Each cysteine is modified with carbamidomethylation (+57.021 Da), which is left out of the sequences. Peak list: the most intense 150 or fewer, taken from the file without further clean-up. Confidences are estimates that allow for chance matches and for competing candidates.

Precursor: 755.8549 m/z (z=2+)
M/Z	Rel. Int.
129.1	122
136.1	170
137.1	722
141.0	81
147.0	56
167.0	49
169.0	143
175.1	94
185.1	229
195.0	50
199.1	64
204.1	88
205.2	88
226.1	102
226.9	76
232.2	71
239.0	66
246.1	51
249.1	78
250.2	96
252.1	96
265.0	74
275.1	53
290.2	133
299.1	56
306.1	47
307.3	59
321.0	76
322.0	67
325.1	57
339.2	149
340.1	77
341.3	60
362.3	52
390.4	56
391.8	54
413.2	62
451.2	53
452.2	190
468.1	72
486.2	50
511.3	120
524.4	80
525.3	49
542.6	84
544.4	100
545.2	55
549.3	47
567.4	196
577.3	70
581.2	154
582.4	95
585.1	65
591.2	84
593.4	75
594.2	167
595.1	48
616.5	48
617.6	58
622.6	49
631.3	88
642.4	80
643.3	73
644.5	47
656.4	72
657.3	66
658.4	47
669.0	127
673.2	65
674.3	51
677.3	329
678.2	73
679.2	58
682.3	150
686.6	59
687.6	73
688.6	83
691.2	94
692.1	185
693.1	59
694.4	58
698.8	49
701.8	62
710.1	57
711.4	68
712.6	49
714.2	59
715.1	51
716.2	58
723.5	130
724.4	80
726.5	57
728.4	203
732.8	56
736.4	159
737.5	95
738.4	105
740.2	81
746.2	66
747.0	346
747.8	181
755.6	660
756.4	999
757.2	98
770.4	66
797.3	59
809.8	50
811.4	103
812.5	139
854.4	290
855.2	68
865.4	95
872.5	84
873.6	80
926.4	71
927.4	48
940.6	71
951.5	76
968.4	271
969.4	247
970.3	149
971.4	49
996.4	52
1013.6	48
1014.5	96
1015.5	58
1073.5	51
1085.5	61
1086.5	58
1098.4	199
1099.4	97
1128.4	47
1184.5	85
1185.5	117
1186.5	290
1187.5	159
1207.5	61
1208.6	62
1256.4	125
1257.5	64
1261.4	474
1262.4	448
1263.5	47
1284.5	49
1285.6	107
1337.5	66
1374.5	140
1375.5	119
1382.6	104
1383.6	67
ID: K(+8)IYEDGDDDMK(+8)R(+10) - 0.99
Theoretical neutral mass: 1509.6980 Da; Error: -1.8 ppm; Share of listed intensity explained: 25%; Protein match: Calcyclin-binding protein (CACYBP, Q9HB71); Residues: 197-208; Order not fixed by the main ion series: M10-K11
Ions assigned: 185.1 y1; 452.2 y3; 567.4 y4; 682.3 y5; 797.3 y6; 854.4 y7; 969.4 y8; 1098.4 y9; 1261.4 y10; 631.3 y10++; 1374.5 y11; 250.2 b2; 413.2 b3; 657.3 b5; 714.2 b6; 167.0 y1-H2O; 549.3 y4-H2O; 232.2 b2-H2O; 811.4 b7-H2O; 926.4 b8-H2O; 747.0 p-H2O++; 136.1 immonium Y; 855.2 y7 M+1; 970.3 y8 M+1; 1099.4 y9 M+1; 1262.4 y10 M+1; 1375.5 y11 M+1

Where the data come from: The sample is from Homo sapiens. MS/MS acquired on Orbitrap Fusion. Fragment masses are of low resolution, good to about 0.5 m/z.